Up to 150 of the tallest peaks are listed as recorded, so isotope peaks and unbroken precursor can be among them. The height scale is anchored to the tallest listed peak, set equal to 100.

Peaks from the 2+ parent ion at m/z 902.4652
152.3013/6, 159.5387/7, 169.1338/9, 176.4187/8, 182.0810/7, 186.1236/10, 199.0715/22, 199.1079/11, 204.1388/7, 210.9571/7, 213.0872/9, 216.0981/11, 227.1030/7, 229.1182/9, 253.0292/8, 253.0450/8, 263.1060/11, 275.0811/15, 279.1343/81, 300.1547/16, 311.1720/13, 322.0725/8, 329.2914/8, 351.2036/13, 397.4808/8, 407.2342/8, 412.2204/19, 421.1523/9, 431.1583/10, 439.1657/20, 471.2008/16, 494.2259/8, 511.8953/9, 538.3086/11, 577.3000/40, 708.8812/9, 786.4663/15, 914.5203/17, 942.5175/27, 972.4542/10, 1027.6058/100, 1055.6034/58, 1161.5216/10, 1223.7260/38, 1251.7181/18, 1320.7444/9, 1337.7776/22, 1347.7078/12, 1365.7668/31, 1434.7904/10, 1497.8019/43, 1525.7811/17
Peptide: RLGPNYIQLPVNC[+57.0215]PY
Confidence: 90%
Alternatives: RLGPNYLQIPVNC[+57.0215]PY - 10%
The sequence fits with Ile and with Leu.
Modifications: carbamidomethylation on C13
Chemical formula: C82H126N22O22S
Matched intensity: 59%
Neutral mass: 1802.916 Da
Specificity: one end was not made by the enzyme
Peak identities for the leading candidate: 182.0810 y1; 279.1343 y2; 311.1720 internal-PVN; 407.2342 b4-NH3; 421.1523 y3-H2O; 439.1657 y3; 471.2008 internal-PVNC[+57.0215]; 538.3086 b5; 914.5203 a8; 942.5175 b8; 1027.6058 a9; 1055.6034 b9; 1223.7260 a11; 1251.7181 b11; 1337.7776 a12; 1365.7668 b12; 1497.8019 a13; 1525.7811 b13

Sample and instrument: Source organism: Caenorhabditis elegans. Conditions of this sample: strain: syp-4::ha(ie29); gfp::cosa-1(meIs8); genotype: HA-tagged SYP-4, GFP-tagged COSA-1; material: meiotic nuclei from germline; time: young adult (48 hours after L1); medium: peptone-enriched nematode growth medium with E. coli OP50; treatment: bait: anti-HA antibody (SYP-4::HA); extract: anti-HA immunoprecipitation, in-gel digestion. Enzyme used for proteolysis: chymotrypsin.